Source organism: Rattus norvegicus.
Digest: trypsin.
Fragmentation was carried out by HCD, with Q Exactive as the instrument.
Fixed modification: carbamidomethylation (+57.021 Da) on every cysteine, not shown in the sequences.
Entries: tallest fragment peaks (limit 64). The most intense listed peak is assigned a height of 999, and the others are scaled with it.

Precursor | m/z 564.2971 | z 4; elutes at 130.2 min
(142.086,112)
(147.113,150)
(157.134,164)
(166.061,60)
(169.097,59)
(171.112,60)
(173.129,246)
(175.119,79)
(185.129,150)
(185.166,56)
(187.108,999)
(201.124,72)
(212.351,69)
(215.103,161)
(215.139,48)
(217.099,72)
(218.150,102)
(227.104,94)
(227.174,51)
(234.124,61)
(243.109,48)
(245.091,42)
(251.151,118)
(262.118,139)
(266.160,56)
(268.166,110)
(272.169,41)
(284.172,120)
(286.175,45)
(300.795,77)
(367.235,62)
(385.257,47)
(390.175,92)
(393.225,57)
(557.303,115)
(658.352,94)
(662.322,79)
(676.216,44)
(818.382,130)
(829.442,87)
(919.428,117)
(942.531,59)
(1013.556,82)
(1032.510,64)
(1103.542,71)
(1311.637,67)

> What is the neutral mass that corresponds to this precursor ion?
2253.159 Da; that is (m/z − 1.00728) times 4.

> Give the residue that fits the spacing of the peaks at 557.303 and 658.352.
Here the gap is 101.049, a match for threonine (T) with its residue mass of 101.048.

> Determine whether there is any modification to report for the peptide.
No, none.

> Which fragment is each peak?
{"y1+": 147.113, "int(AL-CO)": 157.134, "int(AL)": 185.129, "a2+": 187.108, "b2+": 215.103, "int(LT)": 215.139, "int(LL)": 227.174, "int(FN-CO)": 234.124, "int(NQ)": 243.109, "int(IH)": 251.151, "int(FN)": 262.118, "y2-H2O+": 266.160, "int(ALT-H2O)": 268.166, "y2+": 284.172, "int(ALT)": 286.175, "int(FNQ)": 390.175, "int(IHAA)": 393.225, "y5+": 557.303, "y6+": 658.352, "y7+": 818.382, "y8+": 919.428, "y9+": 1032.510, "y10+": 1103.542, "y12+": 1311.637}

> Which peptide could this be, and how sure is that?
{"DVFNQLLIHAALTCTSSVHK": 0.99}

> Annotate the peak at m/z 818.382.
The peak at m/z 818.382 belongs to y7+, i.e. the last 7 residues (CTSSVHK), charge 1+.